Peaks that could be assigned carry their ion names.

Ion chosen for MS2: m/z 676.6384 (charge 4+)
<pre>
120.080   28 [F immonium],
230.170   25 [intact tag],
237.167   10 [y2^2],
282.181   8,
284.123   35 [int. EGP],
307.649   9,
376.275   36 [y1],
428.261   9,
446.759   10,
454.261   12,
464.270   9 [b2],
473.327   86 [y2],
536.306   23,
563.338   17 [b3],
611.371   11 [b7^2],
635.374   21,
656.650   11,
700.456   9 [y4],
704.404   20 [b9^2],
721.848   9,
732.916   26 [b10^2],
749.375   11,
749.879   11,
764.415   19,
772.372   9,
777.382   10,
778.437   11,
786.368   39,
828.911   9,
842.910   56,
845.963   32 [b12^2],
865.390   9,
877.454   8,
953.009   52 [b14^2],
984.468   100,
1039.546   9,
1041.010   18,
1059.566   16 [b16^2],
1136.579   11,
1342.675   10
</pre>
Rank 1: (+229.16)-FSVPGFK(+229.16)GEGPEVDVNLPK(+229.16), 99%
Modified residues: a TMT 6/10/11-plex tag on the N-terminus, a TMT 6/10/11-plex tag on K7 and a TMT 6/10/11-plex tag on K19
Chemical formula: C117[13C]12H202N25[15N]3O34
Error: -0.3 ppm
Share of listed intensity explained: 48%
Residues whose order the peaks leave open: F1-S2, P4-K7, G8-E9, P11-E12, V13-D14

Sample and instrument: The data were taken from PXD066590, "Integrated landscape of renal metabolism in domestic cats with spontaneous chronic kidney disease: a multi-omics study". The sample was prepared from Felis catus. Sample details: material: kidney medulla. Protein cleavage by trypsin. Data acquired on Orbitrap Fusion Lumos.